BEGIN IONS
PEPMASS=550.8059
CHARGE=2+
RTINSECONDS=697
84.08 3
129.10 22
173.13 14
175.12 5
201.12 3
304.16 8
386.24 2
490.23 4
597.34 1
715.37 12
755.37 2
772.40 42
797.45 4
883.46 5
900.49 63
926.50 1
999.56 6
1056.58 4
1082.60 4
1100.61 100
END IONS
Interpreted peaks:
175.12 y1 +R
304.16 y2 +E
490.23 y4 +GE
715.37 y6 +PK
772.40 y7 +G
900.49 y8 +K
999.56 y9 +V
201.12 b2 +TV
386.24 b4 +KG
797.45 b8
926.50 b9 +E
755.37 y7-NH3
883.46 y8-NH3
173.13 a2
1100.61 p
84.08 Imm-K-NH3
Best hit: TVKGPKGEER
P(correct): 99%
Other contenders: nothing close
PTMs: none | Share of listed intensity explained: 90% | Cleavages seen: 7 of 9 | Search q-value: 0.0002 | Precursor neutral mass: 1099.597 Da

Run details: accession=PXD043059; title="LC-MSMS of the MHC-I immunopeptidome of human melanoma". The biological material was derived from Homo sapiens. Experimental condition: extract: MHC class I immunoprecipitated peptides. No enzymatic digestion preceded the measurement of these peptides. The data come from orbitrap.